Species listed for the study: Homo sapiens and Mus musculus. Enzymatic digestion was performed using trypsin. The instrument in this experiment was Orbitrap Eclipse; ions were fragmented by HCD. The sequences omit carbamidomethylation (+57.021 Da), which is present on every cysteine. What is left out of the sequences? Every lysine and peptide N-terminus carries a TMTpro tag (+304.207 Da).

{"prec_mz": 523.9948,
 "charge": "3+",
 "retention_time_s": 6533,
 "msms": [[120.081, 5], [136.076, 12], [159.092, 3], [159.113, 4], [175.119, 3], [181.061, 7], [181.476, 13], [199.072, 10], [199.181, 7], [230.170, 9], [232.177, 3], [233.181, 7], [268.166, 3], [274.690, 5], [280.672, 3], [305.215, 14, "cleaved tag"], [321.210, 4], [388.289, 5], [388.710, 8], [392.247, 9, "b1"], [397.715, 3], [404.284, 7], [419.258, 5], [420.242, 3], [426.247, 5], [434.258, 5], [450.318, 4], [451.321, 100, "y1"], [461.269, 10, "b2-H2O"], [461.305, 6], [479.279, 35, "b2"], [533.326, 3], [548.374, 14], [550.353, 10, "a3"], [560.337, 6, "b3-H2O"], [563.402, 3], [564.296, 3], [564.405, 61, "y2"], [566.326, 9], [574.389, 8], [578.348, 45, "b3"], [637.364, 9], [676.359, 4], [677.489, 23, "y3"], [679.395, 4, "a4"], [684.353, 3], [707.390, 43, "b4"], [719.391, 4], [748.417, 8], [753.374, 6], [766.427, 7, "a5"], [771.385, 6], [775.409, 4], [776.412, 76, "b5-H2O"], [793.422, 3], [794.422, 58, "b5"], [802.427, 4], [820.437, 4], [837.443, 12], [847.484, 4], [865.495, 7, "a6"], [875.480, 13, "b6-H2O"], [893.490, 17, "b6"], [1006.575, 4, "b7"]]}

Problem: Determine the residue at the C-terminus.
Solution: K = lysine.

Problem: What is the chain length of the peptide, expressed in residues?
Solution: A total of 9 residues.

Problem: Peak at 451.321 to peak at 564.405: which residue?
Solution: Difference 113.084, in line with leucine or isoleucine (L/I) (residue mass 113.084).

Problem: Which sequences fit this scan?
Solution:
#1 SSVESVLIK | very strong

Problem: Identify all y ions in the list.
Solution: y1, y2 and y3.

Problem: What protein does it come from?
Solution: Guanine nucleotide exchange protein SMCR8 (SMCR8, Q8TEV9, Homo sapiens), residues 420 to 428; number of other genes with the same peptide: 1.